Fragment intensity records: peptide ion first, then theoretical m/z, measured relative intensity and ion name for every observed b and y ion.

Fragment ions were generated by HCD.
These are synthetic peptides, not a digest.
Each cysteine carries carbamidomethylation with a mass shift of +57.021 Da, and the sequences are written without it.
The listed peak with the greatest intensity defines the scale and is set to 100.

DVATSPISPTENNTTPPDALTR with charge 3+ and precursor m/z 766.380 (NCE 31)
    175.12 [36] [y1]
    215.10 [38] [b2]
    276.17 [9] [y2]
    286.14 [25] [b3]
    288.16 [1] [y5++]
    336.69 [8] [y6++]
    385.21 [65] [y7++]
    387.19 [9] [b4]
    389.25 [1] [y3]
    460.29 [16] [y4]
    474.22 [11] [b5]
    543.28 [3] [y10++]
    575.31 [39] [y5]
    672.37 [11] [y6]
    684.36 [7] [b7]
    769.42 [100] [y7]
    771.39 [9] [b8]
    807.39 [9] [y15++]
    868.44 [1] [b9]
    870.47 [34] [y8]
    969.49 [15] [b10]
    971.52 [7] [y9]
    1006.50 [4] [y19++]
    1085.56 [2] [y10]
    1098.53 [1] [b11]
    1199.60 [3] [y11]
    1326.62 [4] [b13]
    1328.64 [1] [y12]
    1526.74 [2] [y14]
    1613.78 [1] [y15]

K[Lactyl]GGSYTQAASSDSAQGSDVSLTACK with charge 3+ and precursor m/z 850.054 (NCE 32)
    147.11 [30] [y1]
    189.59 [1] [y3++]
    258.14 [17] [b2]
    283.13 [1] [b5++]
    315.17 [37] [b3]
    333.66 [8] [b6++]
    397.69 [23] [b7++]
    402.20 [24] [b4]
    433.21 [100] [b8++]
    468.72 [52] [b9++]
    512.24 [24] [b10++]
    565.26 [41] [b5]
    613.27 [5] [b12++]
    656.79 [12] [b13++]
    666.31 [26] [b6]
    679.34 [10] [y6]
    719.83 [4] [y14++]
    756.33 [6] [b15++]
    778.41 [1] [y7]
    784.84 [1] [b16++]
    794.37 [57] [b7]
    806.86 [4] [y16++]
    865.41 [40] [b8]
    935.41 [2] [b19++]
    936.44 [46] [b9]
    978.92 [2] [b20++]
    1023.47 [11] [b10]
    1035.47 [1] [b21++]
    1037.49 [48] [y10]
    1085.99 [1] [b22++]
    1110.51 [3] [b11]
    1121.51 [5] [b23++]
    1165.55 [1] [y11]
    1225.53 [12] [b12]
    1312.57 [2] [b13]
    1383.60 [7] [b14]
    1511.66 [1] [b15]
    1568.68 [1] [b16]

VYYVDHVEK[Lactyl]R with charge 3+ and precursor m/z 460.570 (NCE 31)
    175.12 [19] [y1]
    263.14 [31] [b2]
    302.18 [1] [y4++]
    370.71 [44] [y5++]
    375.24 [27] [y2]
    426.20 [1] [b3]
    428.22 [48] [y6++]
    477.75 [39] [y7++]
    504.28 [30] [y3]
    525.27 [1] [b4]
    559.29 [100] [y8++]
    603.35 [35] [y4]
    640.30 [1] [b5]
    640.82 [44] [y9++]
    740.40 [34] [y5]
    777.36 [1] [b6]
    855.43 [47] [y6]
    954.50 [19] [y7]
    1117.56 [2] [y8]

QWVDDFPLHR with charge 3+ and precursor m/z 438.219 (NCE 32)
    156.59 [1] [y2++]
    175.12 [31] [y1]
    261.66 [50] [y4++]
    312.18 [30] [y2]
    315.15 [5] [b2]
    335.20 [18] [y5++]
    392.71 [2] [y6++]
    414.21 [4] [b3]
    425.26 [35] [y3]
    450.22 [22] [y7++]
    499.76 [5] [y8++]
    522.31 [100] [y4]
    592.80 [1] [y9++]
    644.27 [4] [b5]
    669.38 [11] [y5]
    784.41 [3] [y6]
    791.34 [1] [b6]
    899.44 [12] [y7]

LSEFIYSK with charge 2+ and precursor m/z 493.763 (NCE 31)
    147.11 [37] [y1]
    201.12 [43] [b2]
    234.14 [47] [y2]
    329.18 [6] [y5++]
    330.17 [18] [b3]
    397.21 [88] [y3]
    477.23 [28] [b4]
    510.29 [38] [y4]
    657.36 [63] [y5]
    786.40 [51] [y6]
    873.44 [100] [y7]

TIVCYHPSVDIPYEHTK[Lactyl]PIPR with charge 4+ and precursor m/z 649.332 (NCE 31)
    175.12 [12] [y1]
    215.14 [100] [b2]
    241.66 [1] [y4++]
    272.17 [17] [y2]
    314.21 [10] [b3]
    341.72 [1] [y5++]
    385.26 [2] [y3]
    392.24 [1] [y6++]
    460.77 [25] [y7++]
    474.24 [1] [b4]
    482.31 [43] [y4]
    513.27 [5] [y12+++]
    525.29 [6] [y8++]
    546.29 [1] [y13+++]
    575.31 [3] [y14+++]
    586.77 [2] [b10++]
    606.82 [1] [y9++]
    607.66 [5] [y15+++]
    638.30 [1] [b16+++]
    653.34 [13] [y16+++]
    655.35 [57] [y10++]
    682.42 [22] [y5]
    707.70 [4] [y17+++]
    711.89 [36] [y11++]
    761.04 [1] [y18+++]
    769.40 [5] [y12++]
    775.05 [5] [b19+++]
    783.47 [34] [y6]
    794.06 [2] [y19+++]
    807.40 [13] [b20+++]
    818.94 [6] [y13++]
    831.76 [2] [y20+++]
    862.45 [9] [y14++]
    906.42 [1] [b15++]
    910.98 [78] [y15++]
    920.53 [25] [y7]
    956.95 [2] [b16++]
    979.51 [8] [y16++]
    1049.57 [12] [y8]
    1057.01 [1] [b17++]
    1061.04 [7] [y17++]
    1212.64 [11] [y9]
    1285.62 [1] [b11]
    1309.69 [49] [y10]
    1422.77 [4] [y11]
    1636.87 [1] [y13]
    1723.90 [1] [y14]
    1820.95 [1] [y15]

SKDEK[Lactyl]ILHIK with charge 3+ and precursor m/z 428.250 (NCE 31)
    147.11 [96] [y1]
    216.13 [50] [b2]
    255.67 [19] [y4++]
    260.20 [45] [y2]
    312.22 [7] [y5++]
    330.66 [26] [b5++]
    331.16 [28] [b3]
    397.26 [65] [y3]
    412.27 [22] [y6++]
    460.20 [15] [b4]
    476.79 [6] [y7++]
    510.34 [100] [y4]
    512.28 [14] [b8++]
    534.31 [57] [y8++]
    568.82 [6] [b9++]
    598.36 [20] [y9++]
    623.42 [60] [y5]
    660.32 [47] [b5]
    773.40 [16] [b6]
    823.54 [13] [y6]
    886.49 [11] [b7]
    1023.55 [3] [b8]
    1067.61 [1] [y8]

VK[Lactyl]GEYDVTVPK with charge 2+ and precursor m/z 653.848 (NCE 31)
    147.11 [14] [y1]
    244.17 [100] [y2]
    300.19 [41] [b2]
    343.23 [10] [y3]
    357.21 [10] [b3]
    382.68 [1] [b6++]
    411.22 [4] [y7++]
    444.28 [11] [y4]
    482.73 [1] [b8++]
    486.26 [6] [b4]
    543.35 [4] [y5]
    580.80 [1] [b10++]
    604.31 [18] [y10++]
    649.32 [1] [b5]
    658.38 [5] [y6]
    764.35 [14] [b6]
    821.44 [16] [y7]
    863.41 [1] [b7]
    950.48 [4] [y8]
    964.46 [4] [b8]
    1007.50 [61] [y9]
    1207.62 [5] [y10]